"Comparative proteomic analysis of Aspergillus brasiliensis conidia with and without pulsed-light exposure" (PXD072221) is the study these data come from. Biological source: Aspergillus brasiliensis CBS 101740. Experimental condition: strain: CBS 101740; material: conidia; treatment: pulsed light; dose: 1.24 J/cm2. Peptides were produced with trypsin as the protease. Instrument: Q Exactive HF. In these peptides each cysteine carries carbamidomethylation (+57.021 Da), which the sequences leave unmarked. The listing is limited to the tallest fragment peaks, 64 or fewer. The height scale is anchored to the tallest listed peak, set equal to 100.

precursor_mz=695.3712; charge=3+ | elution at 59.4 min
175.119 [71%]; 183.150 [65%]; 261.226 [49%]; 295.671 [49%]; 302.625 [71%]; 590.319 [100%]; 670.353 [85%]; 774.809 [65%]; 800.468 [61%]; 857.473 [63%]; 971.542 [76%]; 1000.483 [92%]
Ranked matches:
#1 EGDRIVLCGLNGPISTNIR (probable)
Chemical formula: C87H150N28O29S
Share of listed intensity explained: 71%
Cleavages seen: 7 of 18
Source protein: Eukaryotic translation initiation factor 5B (ASPBRDRAFT_193814, A0A1L9UTS9)
Residues: 724-742
Ions assigned:
590.32 y5
1000.48 b9
670.35 b6
971.54 y9
175.12 y1
857.47 y8
800.47 y7
295.67 y5^2+